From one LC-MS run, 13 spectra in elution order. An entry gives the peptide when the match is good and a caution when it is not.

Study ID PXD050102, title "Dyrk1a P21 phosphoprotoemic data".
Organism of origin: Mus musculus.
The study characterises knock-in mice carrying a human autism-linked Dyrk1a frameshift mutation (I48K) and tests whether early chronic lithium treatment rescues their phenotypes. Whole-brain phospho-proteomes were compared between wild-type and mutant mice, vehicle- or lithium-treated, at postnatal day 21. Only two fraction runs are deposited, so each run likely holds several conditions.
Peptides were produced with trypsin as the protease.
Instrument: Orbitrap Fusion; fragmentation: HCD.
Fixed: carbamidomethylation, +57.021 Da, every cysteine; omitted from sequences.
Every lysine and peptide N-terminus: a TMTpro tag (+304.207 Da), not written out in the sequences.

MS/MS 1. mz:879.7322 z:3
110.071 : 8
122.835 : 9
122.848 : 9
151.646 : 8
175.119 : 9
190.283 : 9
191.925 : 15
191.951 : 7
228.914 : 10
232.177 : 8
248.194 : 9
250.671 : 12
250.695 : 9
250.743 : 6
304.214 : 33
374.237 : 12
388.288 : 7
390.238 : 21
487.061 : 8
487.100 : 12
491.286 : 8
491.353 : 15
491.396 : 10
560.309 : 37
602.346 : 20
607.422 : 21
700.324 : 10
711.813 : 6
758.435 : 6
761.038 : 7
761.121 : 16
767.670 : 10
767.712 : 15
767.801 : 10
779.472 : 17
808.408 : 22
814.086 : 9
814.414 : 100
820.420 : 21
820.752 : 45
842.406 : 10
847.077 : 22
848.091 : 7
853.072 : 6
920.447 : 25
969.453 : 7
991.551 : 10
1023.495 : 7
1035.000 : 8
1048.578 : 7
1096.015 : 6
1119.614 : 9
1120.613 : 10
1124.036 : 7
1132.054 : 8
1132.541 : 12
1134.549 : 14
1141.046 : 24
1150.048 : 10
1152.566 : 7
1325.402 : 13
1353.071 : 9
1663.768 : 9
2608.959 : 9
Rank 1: S[+79.9663]LDGVS[+79.9663]ENHDAGPDGDKR
How sure: probable
Mods: phosphorylation on S1 and phosphorylation on S6
Share of listed intensity explained: 31%
Bonds covered: 7 of 17
Order taken from the database: S1-D3, G4-D10, P13-D14, G15-D16
Annotation: 560.309 -> y8^2+, 304.214 -> y2^2+, 920.447 -> y15-H3PO4^2+, 847.077 -> precursor-H3PO4^3+, 390.238 -> y4^2+, 607.422 -> y2, 602.346 -> b3-H3PO4, 779.472 -> y4, 991.551 -> y6, 1120.613 -> y8 13C, 700.324 -> b3, 842.406 -> y13-H3PO4^2+, 1119.614 -> y8, 175.119 -> y1, 110.071 -> immonium H, 1048.578 -> y7, 758.435 -> b5-H3PO4

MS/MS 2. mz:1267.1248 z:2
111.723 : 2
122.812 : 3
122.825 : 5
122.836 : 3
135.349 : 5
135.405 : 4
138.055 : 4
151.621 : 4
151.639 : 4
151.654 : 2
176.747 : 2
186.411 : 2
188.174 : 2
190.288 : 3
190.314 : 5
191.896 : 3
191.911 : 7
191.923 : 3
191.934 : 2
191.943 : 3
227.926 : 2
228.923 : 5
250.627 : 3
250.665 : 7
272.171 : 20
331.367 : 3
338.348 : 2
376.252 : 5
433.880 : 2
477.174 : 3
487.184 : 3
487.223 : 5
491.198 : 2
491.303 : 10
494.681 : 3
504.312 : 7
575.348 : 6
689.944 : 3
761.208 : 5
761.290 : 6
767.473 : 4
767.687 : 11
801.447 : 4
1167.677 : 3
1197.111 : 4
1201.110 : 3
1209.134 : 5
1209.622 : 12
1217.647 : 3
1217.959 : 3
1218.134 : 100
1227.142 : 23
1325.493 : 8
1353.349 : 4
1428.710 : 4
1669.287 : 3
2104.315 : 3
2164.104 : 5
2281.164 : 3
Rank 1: AQAPELQQEEERPGAVGS[+79.9663]PR
How sure: probable
Mods: phosphorylation on S18
Share of listed intensity explained: 40%
Bonds covered: 6 of 19
Order taken from the database: P4-E5, L6-E10, E11-S18, P19-R20
Annotation: 1218.134 -> precursor-H3PO4^2+, 272.171 -> y2, 504.312 -> b2, 575.348 -> b3, 376.252 -> b1, 2164.104 -> b18-H3PO4, 1428.710 -> b10, 801.447 -> b5

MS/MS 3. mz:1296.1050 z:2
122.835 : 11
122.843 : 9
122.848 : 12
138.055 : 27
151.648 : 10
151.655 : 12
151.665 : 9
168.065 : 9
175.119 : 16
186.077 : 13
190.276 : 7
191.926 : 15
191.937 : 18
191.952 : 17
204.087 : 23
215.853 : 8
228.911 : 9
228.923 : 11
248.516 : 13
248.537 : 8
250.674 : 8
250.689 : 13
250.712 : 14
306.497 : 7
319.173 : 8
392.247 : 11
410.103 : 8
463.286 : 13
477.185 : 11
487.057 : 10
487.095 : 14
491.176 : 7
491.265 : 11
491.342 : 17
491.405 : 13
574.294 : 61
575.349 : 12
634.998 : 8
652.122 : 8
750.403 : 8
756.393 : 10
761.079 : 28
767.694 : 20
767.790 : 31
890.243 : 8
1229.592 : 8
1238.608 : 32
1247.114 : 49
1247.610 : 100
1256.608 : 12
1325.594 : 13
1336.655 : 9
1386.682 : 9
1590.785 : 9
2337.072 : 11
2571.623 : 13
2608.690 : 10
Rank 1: SAGTETGSNINANSELS[+79.9663]PSAGSR
How sure: favoured
Annotation: 1247.610 -> precursor-H3PO4^2+ 13C, 574.294 -> y6, 1247.114 -> precursor-H3PO4^2+, 175.119 -> y1, 463.286 -> b2, 392.247 -> b1, 756.393 -> y8-H3PO4, 1336.655 -> b11, 1590.785 -> b14-H2O, 750.403 -> b5, 319.173 -> y3

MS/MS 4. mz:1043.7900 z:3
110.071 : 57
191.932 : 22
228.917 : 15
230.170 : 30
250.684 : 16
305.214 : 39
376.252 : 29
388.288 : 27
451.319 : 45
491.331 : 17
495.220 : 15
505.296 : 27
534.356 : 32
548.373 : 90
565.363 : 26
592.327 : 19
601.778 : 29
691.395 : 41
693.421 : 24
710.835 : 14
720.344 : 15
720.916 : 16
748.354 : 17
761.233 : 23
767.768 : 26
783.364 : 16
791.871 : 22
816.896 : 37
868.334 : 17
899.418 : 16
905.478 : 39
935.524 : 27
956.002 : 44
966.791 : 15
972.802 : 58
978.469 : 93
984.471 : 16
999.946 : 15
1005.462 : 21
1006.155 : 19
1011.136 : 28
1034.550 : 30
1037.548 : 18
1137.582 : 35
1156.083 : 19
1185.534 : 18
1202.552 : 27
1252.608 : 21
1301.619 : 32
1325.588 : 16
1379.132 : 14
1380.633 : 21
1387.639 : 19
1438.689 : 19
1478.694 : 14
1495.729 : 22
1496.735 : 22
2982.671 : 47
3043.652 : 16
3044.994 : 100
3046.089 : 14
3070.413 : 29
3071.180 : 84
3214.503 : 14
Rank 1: AESVS[+79.9663]S[+79.9663]DEEVHGSVDSDNQQNK
How sure: secure
Mods: phosphorylation on S5 and phosphorylation on S6
Share of listed intensity explained: 29%
Bonds covered: 12 of 21
Order taken from the database: S5-V10, G12-V14, S16-D17, N18-Q19
Annotation: 110.071 -> immonium H, 451.319 -> y1, 691.395 -> b4, 305.214 -> whole tag, 816.896 -> y12^2+, 1137.582 -> y7, 376.252 -> b1, 1011.136 -> precursor-H3PO4^3+, 935.524 -> y5, 505.296 -> b2, 565.363 -> y2, 693.421 -> y3, 1496.735 -> y11 13C, 1495.729 -> y11, 1252.608 -> y8, 592.327 -> b3, 495.220 -> EEVH internal, 1478.694 -> y11-NH3

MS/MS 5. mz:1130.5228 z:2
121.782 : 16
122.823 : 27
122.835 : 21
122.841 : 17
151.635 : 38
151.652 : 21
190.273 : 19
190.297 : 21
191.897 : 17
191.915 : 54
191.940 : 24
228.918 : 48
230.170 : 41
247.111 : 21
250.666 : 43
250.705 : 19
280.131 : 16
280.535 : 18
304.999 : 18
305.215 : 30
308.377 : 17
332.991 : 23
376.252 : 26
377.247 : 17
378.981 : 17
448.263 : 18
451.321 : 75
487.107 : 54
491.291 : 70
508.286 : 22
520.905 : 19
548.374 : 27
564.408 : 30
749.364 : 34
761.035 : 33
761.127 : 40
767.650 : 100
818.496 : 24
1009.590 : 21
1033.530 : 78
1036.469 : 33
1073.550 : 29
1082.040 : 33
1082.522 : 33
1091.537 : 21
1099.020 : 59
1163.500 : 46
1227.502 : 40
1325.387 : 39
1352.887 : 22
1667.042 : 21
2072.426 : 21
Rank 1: AEEDSM[+15.9949]EDPY[+79.9663]ELK
How sure: probable
Mods: oxidation on M6 and phosphorylation on Y10
Share of listed intensity explained: 21%
Bonds covered: 5 of 12
Order taken from the database: E2-D4, S5-D8, P9-E11
Annotation: 1033.530 -> y5, 451.321 -> y1, 1163.500 -> b8-CH4SO, 1227.502 -> b8, 749.364 -> b4, 564.408 -> y2, 305.215 -> whole tag, 376.252 -> b1

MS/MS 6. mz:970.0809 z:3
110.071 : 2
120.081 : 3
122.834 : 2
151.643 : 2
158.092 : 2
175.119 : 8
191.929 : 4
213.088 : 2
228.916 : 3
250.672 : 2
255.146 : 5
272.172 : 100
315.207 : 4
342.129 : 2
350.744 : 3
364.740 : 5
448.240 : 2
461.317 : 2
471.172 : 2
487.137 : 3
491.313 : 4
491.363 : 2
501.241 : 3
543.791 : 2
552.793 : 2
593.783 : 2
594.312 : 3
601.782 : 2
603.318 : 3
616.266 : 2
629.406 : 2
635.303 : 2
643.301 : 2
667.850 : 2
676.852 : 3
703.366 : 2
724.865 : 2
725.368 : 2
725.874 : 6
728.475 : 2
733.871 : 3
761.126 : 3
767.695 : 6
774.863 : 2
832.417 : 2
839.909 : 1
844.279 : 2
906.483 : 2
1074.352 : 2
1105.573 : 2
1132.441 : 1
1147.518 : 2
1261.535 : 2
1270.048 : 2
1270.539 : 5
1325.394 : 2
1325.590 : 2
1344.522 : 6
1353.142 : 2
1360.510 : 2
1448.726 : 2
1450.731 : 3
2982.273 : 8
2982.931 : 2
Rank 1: RQY[+79.9663]T[+79.9663]EAM[+15.9949]HSQQQQQEGEPPR
How sure: favoured
Alternative assignments: RQY[+79.9663]TEAM[+15.9949]HS[+79.9663]QQQQQEGEPPR, outside chance
Annotation for the first candidate: 272.172 -> y2, 175.119 -> y1, 1270.539 -> b17^2+, 255.146 -> y2-NH3, 461.317 -> b1, 1270.048 -> b18-H3PO4^2+, 832.417 -> b3, 158.092 -> y1-NH3, 774.863 -> y13^2+, 110.071 -> immonium H, 1360.510 -> b7

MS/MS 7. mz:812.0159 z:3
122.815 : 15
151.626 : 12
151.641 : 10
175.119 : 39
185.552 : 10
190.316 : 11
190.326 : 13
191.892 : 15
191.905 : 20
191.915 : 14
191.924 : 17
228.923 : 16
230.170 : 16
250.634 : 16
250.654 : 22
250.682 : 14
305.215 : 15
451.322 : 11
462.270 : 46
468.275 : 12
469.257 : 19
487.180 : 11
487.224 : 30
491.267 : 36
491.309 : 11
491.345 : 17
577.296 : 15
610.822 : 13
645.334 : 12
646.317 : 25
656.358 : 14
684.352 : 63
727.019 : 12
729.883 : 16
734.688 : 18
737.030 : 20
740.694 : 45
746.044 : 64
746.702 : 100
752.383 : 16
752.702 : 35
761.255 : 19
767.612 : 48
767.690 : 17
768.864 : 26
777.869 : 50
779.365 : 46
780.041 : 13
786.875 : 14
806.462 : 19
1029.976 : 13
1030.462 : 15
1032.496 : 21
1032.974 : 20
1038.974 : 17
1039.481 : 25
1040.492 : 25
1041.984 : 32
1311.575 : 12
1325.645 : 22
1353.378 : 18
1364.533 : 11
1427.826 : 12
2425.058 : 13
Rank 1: YSEPRPWS[+79.9663]STDS[+79.9663]DSSLR
How sure: uncertain
Alternative assignments: YSEPRPWS[+79.9663]S[+79.9663]TDSDSSLR, outside chance; YSEPRPWS[+79.9663]ST[+79.9663]DSDSSLR, outside chance
Annotation for the first candidate: 684.352 -> b3, 462.270 -> y4, 175.119 -> y1, 646.317 -> y6-H3PO4, 469.257 -> b5^2+, 577.296 -> y5, 305.215 -> whole tag, 656.358 -> a3, 610.822 -> b7^2+, 468.275 -> b1, 645.334 -> b8-H3PO4^2+

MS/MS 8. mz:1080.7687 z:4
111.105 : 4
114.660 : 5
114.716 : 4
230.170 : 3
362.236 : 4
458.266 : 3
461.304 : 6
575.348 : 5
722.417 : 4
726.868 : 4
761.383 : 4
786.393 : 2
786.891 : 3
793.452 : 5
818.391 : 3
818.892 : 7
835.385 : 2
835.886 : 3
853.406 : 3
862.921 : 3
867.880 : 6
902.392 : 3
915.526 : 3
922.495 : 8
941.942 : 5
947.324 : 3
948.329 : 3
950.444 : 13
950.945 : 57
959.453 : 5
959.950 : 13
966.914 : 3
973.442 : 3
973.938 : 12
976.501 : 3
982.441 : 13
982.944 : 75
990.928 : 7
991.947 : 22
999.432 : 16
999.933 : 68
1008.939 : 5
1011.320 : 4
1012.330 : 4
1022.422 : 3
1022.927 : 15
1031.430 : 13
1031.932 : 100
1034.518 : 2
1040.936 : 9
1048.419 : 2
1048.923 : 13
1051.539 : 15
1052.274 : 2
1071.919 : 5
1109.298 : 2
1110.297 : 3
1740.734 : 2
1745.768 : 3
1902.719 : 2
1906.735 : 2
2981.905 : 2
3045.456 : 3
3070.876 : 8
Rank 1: AVEGEGEPAAAHSDVLTEVEGPVDTAEASS[+79.9663]DPHTEK
How sure: outside chance
Alternative assignments: AVEGEGEPAAAHSDVLTEVEGPVDTAEAS[+79.9663]SDPHTEK, outside chance; AVEGEGEPAAAHSDVLTEVEGPVDT[+79.9663]AEASSDPHTEK, outside chance
Annotation for the first candidate: 458.266 -> y5^2+, 915.526 -> y5, 862.921 -> b15^2+, 976.501 -> b7, 1034.518 -> b18^2+

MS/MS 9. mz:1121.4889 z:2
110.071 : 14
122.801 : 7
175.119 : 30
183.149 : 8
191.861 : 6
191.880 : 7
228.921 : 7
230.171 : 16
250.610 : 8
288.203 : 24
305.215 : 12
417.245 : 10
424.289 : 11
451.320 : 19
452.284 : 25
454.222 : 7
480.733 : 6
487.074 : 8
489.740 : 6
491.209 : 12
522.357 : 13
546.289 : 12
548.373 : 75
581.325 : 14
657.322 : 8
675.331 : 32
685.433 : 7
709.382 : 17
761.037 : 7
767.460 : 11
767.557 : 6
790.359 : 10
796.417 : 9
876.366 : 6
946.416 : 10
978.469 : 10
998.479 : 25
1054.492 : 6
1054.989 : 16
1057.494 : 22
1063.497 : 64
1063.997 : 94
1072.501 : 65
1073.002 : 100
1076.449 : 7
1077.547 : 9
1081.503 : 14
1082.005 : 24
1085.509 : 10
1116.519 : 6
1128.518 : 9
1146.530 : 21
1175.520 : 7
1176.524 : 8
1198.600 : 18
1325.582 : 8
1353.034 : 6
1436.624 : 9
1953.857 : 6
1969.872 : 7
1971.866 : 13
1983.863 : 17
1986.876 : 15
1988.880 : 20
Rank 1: FEQSSDSISS[+79.9663]DEEELR
How sure: favoured
Alternative assignments: FEQSSDSIS[+79.9663]SDEEELR, outside chance
Annotation for the first candidate: 1073.002 -> precursor-H3PO4^2+ 13C, 1072.501 -> precursor-H3PO4^2+, 675.331 -> y5, 175.119 -> y1, 452.284 -> b1, 998.479 -> b6, 288.203 -> y2, 1146.530 -> y10-H3PO4, 1198.600 -> b8, 709.382 -> b3, 581.325 -> b2, 305.215 -> whole tag, 546.289 -> y4, 424.289 -> a1, 946.416 -> y8-H3PO4, 1085.509 -> b7, 790.359 -> y6, 417.245 -> y3, 796.417 -> b4, 657.322 -> y5-H2O, 1969.872 -> b15-H3PO4

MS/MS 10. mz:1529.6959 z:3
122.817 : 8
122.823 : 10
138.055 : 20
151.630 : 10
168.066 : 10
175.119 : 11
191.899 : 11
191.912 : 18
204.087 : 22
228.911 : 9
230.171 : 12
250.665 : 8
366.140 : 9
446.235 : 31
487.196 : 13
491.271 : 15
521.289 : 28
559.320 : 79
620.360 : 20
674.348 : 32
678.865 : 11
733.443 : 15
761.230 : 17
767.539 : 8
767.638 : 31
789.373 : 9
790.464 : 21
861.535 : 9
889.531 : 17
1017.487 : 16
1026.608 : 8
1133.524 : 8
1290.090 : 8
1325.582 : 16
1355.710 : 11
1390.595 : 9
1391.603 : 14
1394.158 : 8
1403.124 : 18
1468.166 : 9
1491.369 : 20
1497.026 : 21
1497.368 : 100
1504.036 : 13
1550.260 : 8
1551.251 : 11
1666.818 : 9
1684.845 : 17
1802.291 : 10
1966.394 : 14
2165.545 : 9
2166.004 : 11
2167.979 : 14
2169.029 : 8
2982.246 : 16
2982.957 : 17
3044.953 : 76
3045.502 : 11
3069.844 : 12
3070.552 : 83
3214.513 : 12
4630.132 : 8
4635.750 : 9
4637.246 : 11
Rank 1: TDVLGVHEAEAEEPEAGKS[+79.9663]EAEDDEEDEVDDLPSSR
How sure: probable
Mods: phosphorylation on S19
Share of listed intensity explained: 43%
Bonds covered: 14 of 35
Order taken from the database: T1-D2, H7-E10, A11-E13, P14-D24, E25-D27, E28-V29, P33-S35
Annotation: 1497.368 -> precursor-H3PO4^3+ 13C, 559.320 -> y5, 674.348 -> y6, 446.235 -> y4, 521.289 -> b2, 790.464 -> b5, 1497.026 -> precursor-H3PO4^3+, 620.360 -> b3, 1403.124 -> y23-H3PO4^2+, 1684.845 -> b13, 889.531 -> b6, 1017.487 -> y9, 733.443 -> b4, 1391.603 -> y12 13C, 1355.710 -> b10, 175.119 -> y1, 789.373 -> y7, 1390.595 -> y12, 861.535 -> a6, 1666.818 -> b13-H2O, 1550.260 -> b24-H3PO4^2+, 1290.090 -> y21-H3PO4^2+

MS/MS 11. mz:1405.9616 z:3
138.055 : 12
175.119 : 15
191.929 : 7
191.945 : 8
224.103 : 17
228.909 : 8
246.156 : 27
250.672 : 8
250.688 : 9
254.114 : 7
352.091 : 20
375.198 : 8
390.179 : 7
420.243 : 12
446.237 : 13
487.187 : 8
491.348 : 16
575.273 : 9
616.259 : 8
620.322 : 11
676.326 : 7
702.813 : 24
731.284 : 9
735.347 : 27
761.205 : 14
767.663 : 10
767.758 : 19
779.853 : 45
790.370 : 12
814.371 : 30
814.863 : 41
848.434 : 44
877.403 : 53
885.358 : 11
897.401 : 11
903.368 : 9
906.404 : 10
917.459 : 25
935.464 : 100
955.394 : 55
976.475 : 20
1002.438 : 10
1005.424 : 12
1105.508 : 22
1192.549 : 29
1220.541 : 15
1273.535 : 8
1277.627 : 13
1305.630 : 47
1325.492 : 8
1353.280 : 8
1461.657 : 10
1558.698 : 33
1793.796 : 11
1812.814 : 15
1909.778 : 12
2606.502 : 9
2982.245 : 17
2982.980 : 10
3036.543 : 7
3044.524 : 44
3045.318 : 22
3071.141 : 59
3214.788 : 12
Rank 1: DAEDLSPCLPSSSQEDTAVPSS[+79.9663]PGPSDEVSNTEAEAR
How sure: probable
Mods: phosphorylation on S22
Share of listed intensity explained: 60%
Bonds covered: 22 of 36
Order taken from the database: A2-E3, P7-C8, P10-V19, P20-S22, P25-S26
Annotation: 935.464 -> b6, 955.394 -> y18^2+, 877.403 -> y8, 1305.630 -> b9, 779.853 -> y15^2+, 848.434 -> b5, 1558.698 -> y15, 814.371 -> y16-H3PO4^2+, 1192.549 -> b8, 246.156 -> y2, 735.347 -> b4, 917.459 -> b6-H2O, 702.813 -> y13^2+, 1105.508 -> y10, 352.091 -> PSS[+79.9663] internal, 976.475 -> y9, 1220.541 -> y11, 175.119 -> y1, 446.237 -> y4, 420.243 -> b1, 1909.778 -> y18, 790.370 -> y7, 620.322 -> b3, 1461.657 -> y14, 906.404 -> y18-H3PO4^2+, 575.273 -> y5, 616.259 -> PSSSQE internal, 375.198 -> y3, 676.326 -> y6

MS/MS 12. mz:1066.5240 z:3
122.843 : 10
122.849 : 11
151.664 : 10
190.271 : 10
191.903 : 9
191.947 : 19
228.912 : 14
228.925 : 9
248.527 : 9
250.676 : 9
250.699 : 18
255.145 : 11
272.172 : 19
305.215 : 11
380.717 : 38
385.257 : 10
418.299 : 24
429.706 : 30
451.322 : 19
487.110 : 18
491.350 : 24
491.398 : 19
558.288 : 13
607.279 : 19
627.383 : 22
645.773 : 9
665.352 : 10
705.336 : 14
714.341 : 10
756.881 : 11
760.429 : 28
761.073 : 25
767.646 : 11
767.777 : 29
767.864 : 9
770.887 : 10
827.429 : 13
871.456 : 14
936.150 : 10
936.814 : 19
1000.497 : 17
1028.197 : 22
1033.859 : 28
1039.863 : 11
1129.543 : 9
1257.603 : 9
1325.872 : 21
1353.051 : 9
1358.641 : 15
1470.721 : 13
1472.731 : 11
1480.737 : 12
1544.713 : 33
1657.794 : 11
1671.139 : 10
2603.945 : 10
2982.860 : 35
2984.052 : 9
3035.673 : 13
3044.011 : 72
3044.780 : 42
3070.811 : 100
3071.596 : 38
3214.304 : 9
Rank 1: ESRT[+79.9663]PEELTILGETQEEEDEILPR
How sure: probable
Alternative assignments: ES[+79.9663]RTPEELTILGETQEEEDEILPR, outside chance
Mods: phosphorylation on T4
Share of listed intensity explained: 33%
Bonds covered: 13 of 23
Order taken from the database: E1-T4, P5-E7, L8-T9, G12-E13, E18-D19, E20-I21, P23-R24
Annotation for the first candidate: 380.717 -> b4-H3PO4^2+, 1544.713 -> y13, 429.706 -> b4^2+, 1033.859 -> precursor-H3PO4^3+, 760.429 -> b4-H3PO4, 627.383 -> y5, 607.279 -> b7^2+, 272.172 -> y2, 1000.497 -> y8, 1358.641 -> y11, 705.336 -> b9-H2O^2+, 871.456 -> y7, 558.288 -> b7-H3PO4^2+, 827.429 -> b11^2+, 1657.794 -> y14, 255.145 -> y2-NH3, 305.215 -> whole tag, 714.341 -> b9^2+, 770.887 -> b10^2+, 385.257 -> y3, 665.352 -> b9-H3PO4^2+, 1129.543 -> y9, 1257.603 -> y10

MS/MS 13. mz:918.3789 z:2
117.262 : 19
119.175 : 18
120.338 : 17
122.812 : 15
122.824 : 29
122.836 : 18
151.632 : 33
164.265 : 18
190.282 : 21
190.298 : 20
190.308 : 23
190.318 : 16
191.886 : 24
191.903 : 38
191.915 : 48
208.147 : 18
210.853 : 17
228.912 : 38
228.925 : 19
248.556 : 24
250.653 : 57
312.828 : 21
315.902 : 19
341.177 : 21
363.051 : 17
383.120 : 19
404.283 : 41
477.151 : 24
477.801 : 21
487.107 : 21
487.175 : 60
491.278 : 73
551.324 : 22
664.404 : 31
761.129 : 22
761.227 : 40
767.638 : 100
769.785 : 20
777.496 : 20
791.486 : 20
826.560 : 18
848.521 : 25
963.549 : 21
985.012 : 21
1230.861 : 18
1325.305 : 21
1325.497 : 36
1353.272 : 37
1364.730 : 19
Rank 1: VM[+15.9949]LLADS[+79.9663]S[+79.9663]EDEF
How sure: probable
Mods: oxidation on M2, phosphorylation on S7 and phosphorylation on S8
Share of listed intensity explained: 12%
Bonds covered: 6 of 11
Order taken from the database: S7-F12
Annotation: 404.283 -> b1, 664.404 -> b3, 848.521 -> b5, 551.324 -> b2, 963.549 -> b6, 777.496 -> b4